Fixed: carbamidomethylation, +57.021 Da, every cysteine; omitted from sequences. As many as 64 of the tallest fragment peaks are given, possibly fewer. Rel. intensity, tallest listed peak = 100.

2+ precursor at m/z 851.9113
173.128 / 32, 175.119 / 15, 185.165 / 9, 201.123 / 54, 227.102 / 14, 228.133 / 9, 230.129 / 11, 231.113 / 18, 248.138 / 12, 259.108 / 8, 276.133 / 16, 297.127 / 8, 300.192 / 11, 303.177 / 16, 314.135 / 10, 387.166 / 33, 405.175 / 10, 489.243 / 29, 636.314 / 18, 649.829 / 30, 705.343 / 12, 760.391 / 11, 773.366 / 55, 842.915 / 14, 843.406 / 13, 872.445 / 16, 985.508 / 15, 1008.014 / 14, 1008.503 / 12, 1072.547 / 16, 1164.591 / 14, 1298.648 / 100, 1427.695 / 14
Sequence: QFEPESIVHFGEQR
Est. probability: 99%
Mods: none; Chemical formula: C76H111N21O24; Calculated mass: 1701.8111 Da; Precursor error: -1.8 ppm; Share of listed intensity explained: 84%; Bond coverage: 10 of 13; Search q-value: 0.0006; Observed mass: 1701.808 Da
Labelled peaks: 173.13 internal SI-CO, 175.12 y1+, 201.12 internal SI, 227.10 internal EP, 248.14 a2+, 259.11 b2-NH3+, 276.13 b2+, 300.19 internal SIV, 303.18 y2+, 314.14 internal PES, 387.17 b3-H2O+, 405.18 b3+, 489.24 y4+, 636.31 y5+, 649.83 y11++, 705.34 y12-H2O++, 773.37 y6+, 842.92 precursor-H2O++, 843.41 precursor-NH3++, 872.45 y7+, 985.51 y8+, 1072.55 y9+, 1298.65 y11+, 1427.70 y12+

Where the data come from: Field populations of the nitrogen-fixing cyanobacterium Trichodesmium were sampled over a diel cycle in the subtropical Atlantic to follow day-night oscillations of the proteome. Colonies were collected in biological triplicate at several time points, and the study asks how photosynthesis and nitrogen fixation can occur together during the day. The protease here was trypsin. Source instrument: Q Exactive HF.